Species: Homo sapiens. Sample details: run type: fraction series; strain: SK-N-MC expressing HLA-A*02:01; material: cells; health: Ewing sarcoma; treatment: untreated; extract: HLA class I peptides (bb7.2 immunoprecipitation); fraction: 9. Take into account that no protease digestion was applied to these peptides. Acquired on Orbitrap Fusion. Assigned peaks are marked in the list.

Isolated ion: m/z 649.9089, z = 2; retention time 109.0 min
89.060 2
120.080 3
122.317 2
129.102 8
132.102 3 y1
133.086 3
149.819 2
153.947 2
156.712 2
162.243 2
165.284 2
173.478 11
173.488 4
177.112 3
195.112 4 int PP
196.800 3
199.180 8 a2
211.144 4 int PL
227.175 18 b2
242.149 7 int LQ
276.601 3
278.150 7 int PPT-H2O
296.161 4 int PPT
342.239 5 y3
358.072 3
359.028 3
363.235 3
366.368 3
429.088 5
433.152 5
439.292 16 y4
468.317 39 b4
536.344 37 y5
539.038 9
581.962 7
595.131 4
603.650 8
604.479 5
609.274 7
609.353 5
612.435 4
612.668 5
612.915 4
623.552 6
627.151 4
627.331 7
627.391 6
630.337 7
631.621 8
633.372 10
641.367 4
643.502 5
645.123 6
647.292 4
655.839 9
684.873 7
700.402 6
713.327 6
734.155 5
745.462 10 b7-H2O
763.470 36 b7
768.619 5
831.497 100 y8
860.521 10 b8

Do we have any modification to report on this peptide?
No reportable modification.

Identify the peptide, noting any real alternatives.
LLLQPPTPPPLL
Confidence in the match: 0.99
Competing matches: none

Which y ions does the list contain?
y1, y3, y4, y5 and y8.

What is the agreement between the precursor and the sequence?
Computed m/z 649.9078, giving +1.8 ppm error.